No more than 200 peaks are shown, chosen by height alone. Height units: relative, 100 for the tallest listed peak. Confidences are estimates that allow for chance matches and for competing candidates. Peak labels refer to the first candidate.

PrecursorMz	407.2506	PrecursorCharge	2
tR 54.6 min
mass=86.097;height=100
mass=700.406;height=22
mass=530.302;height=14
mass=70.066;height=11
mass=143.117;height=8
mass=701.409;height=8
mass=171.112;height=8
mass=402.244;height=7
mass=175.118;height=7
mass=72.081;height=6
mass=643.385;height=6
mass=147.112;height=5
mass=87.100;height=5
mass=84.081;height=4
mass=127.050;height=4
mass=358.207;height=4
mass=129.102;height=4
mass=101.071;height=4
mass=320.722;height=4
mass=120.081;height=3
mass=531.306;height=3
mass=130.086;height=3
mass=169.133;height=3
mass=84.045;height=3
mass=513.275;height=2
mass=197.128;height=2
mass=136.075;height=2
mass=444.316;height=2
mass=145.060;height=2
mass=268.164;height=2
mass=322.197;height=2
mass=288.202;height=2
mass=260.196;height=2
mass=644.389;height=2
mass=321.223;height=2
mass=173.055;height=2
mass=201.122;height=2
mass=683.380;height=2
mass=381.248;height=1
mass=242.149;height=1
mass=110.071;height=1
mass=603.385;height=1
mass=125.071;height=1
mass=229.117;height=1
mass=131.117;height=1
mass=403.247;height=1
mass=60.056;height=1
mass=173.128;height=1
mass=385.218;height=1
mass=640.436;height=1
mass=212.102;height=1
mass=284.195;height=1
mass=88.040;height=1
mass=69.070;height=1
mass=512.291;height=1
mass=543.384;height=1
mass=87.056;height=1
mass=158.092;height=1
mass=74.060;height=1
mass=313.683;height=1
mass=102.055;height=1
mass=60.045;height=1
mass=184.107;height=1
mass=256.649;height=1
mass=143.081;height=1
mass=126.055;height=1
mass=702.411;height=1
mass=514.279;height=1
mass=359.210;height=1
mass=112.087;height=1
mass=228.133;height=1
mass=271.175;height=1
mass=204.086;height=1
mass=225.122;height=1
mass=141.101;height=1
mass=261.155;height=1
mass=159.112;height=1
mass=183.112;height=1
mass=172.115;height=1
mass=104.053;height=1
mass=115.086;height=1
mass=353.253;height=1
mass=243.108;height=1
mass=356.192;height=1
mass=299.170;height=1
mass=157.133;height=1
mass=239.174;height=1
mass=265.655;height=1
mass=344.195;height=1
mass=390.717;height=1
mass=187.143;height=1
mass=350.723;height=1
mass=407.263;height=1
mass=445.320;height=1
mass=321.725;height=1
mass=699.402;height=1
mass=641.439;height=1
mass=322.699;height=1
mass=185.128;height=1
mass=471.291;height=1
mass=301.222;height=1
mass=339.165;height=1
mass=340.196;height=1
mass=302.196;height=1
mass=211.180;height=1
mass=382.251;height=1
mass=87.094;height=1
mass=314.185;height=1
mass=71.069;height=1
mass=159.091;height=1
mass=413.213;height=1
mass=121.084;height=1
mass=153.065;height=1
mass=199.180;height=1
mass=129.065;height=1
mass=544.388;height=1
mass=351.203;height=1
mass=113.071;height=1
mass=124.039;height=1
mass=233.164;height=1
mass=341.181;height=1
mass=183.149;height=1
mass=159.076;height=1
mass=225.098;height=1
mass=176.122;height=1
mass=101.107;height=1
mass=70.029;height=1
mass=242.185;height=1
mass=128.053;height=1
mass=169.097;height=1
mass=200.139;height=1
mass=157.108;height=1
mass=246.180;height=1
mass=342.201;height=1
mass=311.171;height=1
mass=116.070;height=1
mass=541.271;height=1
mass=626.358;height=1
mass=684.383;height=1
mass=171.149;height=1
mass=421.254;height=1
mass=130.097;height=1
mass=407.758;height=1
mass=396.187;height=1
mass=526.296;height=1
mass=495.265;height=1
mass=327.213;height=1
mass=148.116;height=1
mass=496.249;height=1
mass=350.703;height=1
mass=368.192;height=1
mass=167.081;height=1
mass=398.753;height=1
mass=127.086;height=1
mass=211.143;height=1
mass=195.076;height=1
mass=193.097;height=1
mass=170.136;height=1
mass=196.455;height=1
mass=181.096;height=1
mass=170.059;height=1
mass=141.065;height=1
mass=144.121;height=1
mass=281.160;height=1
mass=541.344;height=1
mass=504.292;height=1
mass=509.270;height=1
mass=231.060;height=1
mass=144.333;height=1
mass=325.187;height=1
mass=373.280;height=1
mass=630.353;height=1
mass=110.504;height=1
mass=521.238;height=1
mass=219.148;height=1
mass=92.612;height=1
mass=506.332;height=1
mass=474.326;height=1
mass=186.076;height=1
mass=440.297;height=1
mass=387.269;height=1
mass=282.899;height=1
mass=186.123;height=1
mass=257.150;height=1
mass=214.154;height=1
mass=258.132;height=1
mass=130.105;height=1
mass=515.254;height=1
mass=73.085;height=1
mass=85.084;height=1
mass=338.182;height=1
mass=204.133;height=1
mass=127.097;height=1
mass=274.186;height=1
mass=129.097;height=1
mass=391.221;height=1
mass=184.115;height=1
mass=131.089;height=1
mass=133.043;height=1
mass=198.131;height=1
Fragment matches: 86.097 Imm-L/I; 700.406 y6; 530.302 y4; 143.117 a2; 701.409 y6 iso1; 171.112 b2; 402.244 y3; 175.118 y1; 643.385 y5; 87.100 Imm-L/I iso1; 101.071 Imm-Q; 531.306 y4 iso1; 84.045 Imm-Q-NH3; 513.275 y4-NH3; 322.197 y5 2+; 288.202 y2; 644.389 y5 iso1; 683.380 y6-NH3; 242.149 internal LQ; 403.247 y3 iso1; 385.218 y3-NH3; 284.195 b3; 512.291 y4-H2O; 87.056 Imm-N; 158.092 y1-NH3; 313.683 y5-NH3 2+; 702.411 y6 iso2; 514.279 y4-NH3 iso1; 112.087 Imm-R-NH3; 228.133 internal NL; 271.175 y2-NH3; 172.115 b2 iso1; 243.108 internal QN; 356.192 internal LQN; 299.170 internal GLQ; 265.655 y4 2+; 322.699 y5 2+ iso1; 314.185 y5-NH3 2+ iso1; 413.213 internal GLQN; 176.122 y1 iso1; 200.139 internal NL-CO; 157.108 y1-H2O; 626.358 y5-NH3; 684.383 y6-NH3 iso1; 526.296 b5; 144.121 a2 iso1; 509.270 b5-NH3; 214.154 internal LQ-CO
Peptide call: LGLQNLR (99%)
PTMs: none
Molecular formula: C35H64N12O10
Calculated mass: 812.4868 Da
Backbone bonds with an ion: 6 of 6
Neutral mass: 812.487 Da

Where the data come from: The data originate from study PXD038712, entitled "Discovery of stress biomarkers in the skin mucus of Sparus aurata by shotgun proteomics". The sample was sourced from Sparus aurata. The sample: material: skin mucus; treatment: hypoxia. The protease here was trypsin. MS/MS acquired on Q Exactive.